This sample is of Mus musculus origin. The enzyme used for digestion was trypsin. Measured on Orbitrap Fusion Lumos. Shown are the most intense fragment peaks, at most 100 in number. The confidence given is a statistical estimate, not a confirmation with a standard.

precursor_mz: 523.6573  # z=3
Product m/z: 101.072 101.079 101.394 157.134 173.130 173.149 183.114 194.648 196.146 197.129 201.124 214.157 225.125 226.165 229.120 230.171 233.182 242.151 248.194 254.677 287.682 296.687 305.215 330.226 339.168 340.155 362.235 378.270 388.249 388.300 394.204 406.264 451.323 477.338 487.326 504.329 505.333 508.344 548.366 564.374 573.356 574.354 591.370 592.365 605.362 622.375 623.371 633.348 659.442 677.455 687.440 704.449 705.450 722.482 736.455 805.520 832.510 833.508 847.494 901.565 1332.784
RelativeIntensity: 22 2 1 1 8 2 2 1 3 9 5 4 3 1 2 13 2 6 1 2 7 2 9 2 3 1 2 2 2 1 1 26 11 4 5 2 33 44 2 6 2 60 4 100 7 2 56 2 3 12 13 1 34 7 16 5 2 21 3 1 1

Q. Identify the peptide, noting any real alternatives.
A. [TMTpro]-TVSLQIDGK[TMTpro]
P(correct): 99%

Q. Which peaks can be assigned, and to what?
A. 451.323 [y1 +K[TMTpro]], 226.165 [y1^2], 508.344 [y2 +G], 254.677 [y2^2], 623.371 [y3 +D], 736.455 [y4 +I], 406.264 [b1 +[TMTpro]-T], 505.333 [b2 +V], 592.365 [b3 +S], 705.450 [b4 +L], 833.508 [b5 +Q], 605.362 [y3-18], 847.494 [y5-17], 487.326 [b2-18], 574.354 [b3-18], 687.440 [b4-18], 378.270 [a1], 477.338 [a2], 564.374 [a3], 677.455 [a4], 173.130 [int(SL-28)], 183.114 [int(SL-18)], 201.124 [int(SL)], 214.157 [int(LQ-28)], 229.120 [int(ID)], 242.151 [int(LQ)], 101.072 [immonium Q], 305.215 [whole tag]

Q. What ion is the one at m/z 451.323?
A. m/z 451.323 corresponds to y1, i.e. the last residue (K), charge 1+.

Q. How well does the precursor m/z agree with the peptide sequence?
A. The calculated m/z comes out at 523.6550, for an error of +4.5 ppm.